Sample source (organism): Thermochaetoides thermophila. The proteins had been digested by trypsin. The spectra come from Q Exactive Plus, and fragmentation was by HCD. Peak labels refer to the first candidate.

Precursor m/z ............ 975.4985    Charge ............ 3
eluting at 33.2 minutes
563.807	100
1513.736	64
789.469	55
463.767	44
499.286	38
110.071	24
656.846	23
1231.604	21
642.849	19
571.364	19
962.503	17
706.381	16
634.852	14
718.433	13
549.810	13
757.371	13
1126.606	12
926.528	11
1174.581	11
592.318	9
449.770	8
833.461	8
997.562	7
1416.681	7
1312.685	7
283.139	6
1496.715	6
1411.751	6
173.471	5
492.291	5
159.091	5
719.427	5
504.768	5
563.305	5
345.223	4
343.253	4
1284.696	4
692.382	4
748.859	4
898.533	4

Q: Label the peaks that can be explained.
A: 110.071: immonium H, 159.091: immonium W, 283.139: int PGQ, 343.253: b_1, 345.223: y_3, 463.767: b_6++, 492.291: y_4, 499.286: b_7++, 563.807: b_8++, 571.364: b_3, 656.846: b_9++, 706.381: b_10++, 718.433: b_4, 748.859: y_14-NH3++, 757.371: y_14++, 789.469: b_5, 833.461: y_7, 898.533: a_6, 926.528: b_6, 962.503: y_8, 997.562: b_7, 1126.606: b_8, 1174.581: y_10, 1231.604: y_11, 1284.696: a_9, 1312.685: b_9, 1411.751: b_10, 1416.681: y_13, 1496.715: y_14-NH3, 1513.736: y_14

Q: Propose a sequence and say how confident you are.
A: (tmt)-LIDFAHAEWVPGQGPDENNLFGIR
Match confidence: very strong

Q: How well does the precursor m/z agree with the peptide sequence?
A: The theoretical m/z is 975.5013, which gives an error of -2.8 ppm.

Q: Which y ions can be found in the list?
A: y3, y4, y7, y8, y10, y11, y13 and y14.

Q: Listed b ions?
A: b1, b3, b4, b5, b6, b7, b8, b9 and b10.

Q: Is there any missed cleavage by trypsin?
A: None.